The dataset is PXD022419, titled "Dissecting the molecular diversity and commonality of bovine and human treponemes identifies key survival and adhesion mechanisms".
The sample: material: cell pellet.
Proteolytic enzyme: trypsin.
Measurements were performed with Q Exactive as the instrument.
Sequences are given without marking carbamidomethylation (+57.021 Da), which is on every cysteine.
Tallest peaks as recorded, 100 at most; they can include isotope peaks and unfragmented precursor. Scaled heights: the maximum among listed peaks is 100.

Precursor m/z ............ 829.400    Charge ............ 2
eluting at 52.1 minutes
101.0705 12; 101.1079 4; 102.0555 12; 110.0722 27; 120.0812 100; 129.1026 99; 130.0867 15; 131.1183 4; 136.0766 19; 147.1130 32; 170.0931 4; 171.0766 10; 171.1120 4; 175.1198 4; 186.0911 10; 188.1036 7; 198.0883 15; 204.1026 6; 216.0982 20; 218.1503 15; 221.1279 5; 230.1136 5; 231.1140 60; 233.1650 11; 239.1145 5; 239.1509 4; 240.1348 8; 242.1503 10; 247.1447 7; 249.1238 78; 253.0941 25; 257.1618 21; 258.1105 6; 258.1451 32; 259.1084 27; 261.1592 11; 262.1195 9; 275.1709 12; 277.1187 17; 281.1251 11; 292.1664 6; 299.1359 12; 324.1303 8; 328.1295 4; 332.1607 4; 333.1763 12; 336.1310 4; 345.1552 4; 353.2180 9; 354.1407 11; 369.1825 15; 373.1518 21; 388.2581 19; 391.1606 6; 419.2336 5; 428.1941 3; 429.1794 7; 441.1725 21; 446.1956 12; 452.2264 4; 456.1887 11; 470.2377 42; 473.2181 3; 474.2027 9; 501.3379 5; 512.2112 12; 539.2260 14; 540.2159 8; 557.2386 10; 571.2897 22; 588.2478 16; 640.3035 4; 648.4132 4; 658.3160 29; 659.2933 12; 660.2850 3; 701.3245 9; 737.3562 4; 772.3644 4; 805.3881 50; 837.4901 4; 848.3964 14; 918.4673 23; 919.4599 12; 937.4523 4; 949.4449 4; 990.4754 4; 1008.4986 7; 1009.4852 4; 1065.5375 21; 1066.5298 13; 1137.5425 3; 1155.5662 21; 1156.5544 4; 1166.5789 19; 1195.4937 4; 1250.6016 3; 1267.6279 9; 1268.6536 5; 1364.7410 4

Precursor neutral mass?
(m/z − 1.00728) × 2 = 1656.785 Da.

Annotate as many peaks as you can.
147.11 = y1 | 218.15 = y2 | 333.18 = y3 | 470.24 = y4 | 571.29 = y5 | 658.32 = y6 | 805.39 = y7 | 918.47 = y8 | 1065.54 = y9 | 1166.58 = y10 | 1267.63 = y11 | 277.12 = b2 | 391.16 = b3 | 129.10 = y1-H2O | 130.09 = y1-NH3 | 452.23 = y4-H2O | 640.30 = y6-H2O | 1250.60 = y11-NH3 | 259.11 = b2-H2O | 373.15 = b3-H2O | 474.20 = b4-H2O | 102.06 = a1 | 249.12 = a2 | 188.10 = NT-CO internal | 198.09 = NT-H2O internal | 216.10 = NT internal | 233.17 = FI-CO internal | 239.11 = TH internal | 253.09 = HD internal | 261.16 = FI internal | 262.12 = FN internal | 324.13 = HDA internal | 336.13 = THD-H2O internal | 354.14 = THD internal | 441.17 = STHD internal | 473.22 = FSTH internal | 101.11 = Imm-K | 110.07 = Imm-H | 120.08 = Imm-F

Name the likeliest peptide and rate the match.
EFNTTFIFSTHDAK [0.99]
Another precursor seems to contribute: KYSTQEISAFILQK, 2+, precursor 828.46. Ions: 275.17 = y2 | 292.17 = b2 | 388.26 = y3 | 501.34 = y4 | 648.41 = y5 | 1008.50 = b9 | 1155.57 = b10 | 1268.65 = b11 | 1364.74 = y12